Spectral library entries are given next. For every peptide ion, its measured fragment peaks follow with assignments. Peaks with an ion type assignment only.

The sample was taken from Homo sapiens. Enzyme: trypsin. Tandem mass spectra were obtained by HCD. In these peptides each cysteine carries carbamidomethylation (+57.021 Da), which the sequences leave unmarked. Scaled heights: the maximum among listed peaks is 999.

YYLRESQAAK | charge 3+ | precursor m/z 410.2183
101.072 29 imm. Q
102.056 45 imm. E
129.103 279 y1-H2O
130.087 187 y1-NH3
136.076 999 imm. Y
145.098 20 y3²⁺
147.113 270 y1
200.140 20 y2-H2O
201.124 146 y2-NH3
218.151 79 y2
289.188 32 y3
299.140 146 a2
327.135 21 b2
395.216 25 y7²⁺
451.758 274 y8²⁺
524.781 21 y9-NH3²⁺
533.291 305 y9²⁺
How sure: very strong

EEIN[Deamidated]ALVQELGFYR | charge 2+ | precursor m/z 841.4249
120.080 412 imm. F
136.075 300 imm. Y
159.076 90 int(N[Deamidated]A-CO)
175.118 282 y1
187.071 55 int(N[Deamidated]A)
201.123 97 int(IN[Deamidated]-CO)
215.138 111 int(EI-CO)
228.134 65 int(VQ)
229.118 118 int(IN[Deamidated])
231.096 404 a2
241.081 274 b2-H2O
243.133 77 int(EI)
259.091 759 b2
300.154 335 int(IN[Deamidated]A)
338.181 65 y2
354.165 78 b3-H2O
399.225 82 int(N[Deamidated]ALV)
485.250 59 y3
540.233 247 b5-H2O
542.270 294 y4
558.240 78 b5
655.350 313 y5
784.396 267 y6
912.451 619 y7
1011.523 742 y8
1124.607 754 y9
1195.648 81 y10
1196.643 102 y10 isotope
1310.664 999 y11
How sure: very strong

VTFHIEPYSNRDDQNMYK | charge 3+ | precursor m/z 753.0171
110.072 426 imm. H
120.081 385 imm. F
129.103 302 y1-H2O
130.087 135 y1-NH3
136.076 437 imm. Y
147.113 231 y1
173.128 86 a2
201.123 120 b2
223.155 313 int(HI-CO)
251.151 236 int(HI)
257.139 106 int(FH-CO)
285.134 374 int(FH)
310.176 439 y2
330.185 108 b3-H2O
380.194 66 int(HIE)
386.182 112 int(TFH)
398.216 96 int(FHI)
457.256 124 a4
485.253 363 b4
527.263 116 int(FHIE)
598.336 225 b5
637.288 581 y15³⁺
637.624 999 y15³⁺ isotope
686.309 260 y16³⁺
686.647 442 y16³⁺ isotope
719.992 120 y17³⁺
720.328 273 y17³⁺ isotope
727.381 276 b6
765.838 709 y12²⁺
821.352 115 y13-H2O²⁺
821.853 218 y13-NH3²⁺
830.357 849 y13²⁺
851.888 77 b14²⁺
886.907 596 y14²⁺
908.918 411 b15²⁺
955.427 300 y15²⁺
1028.958 95 y16²⁺
How sure: very strong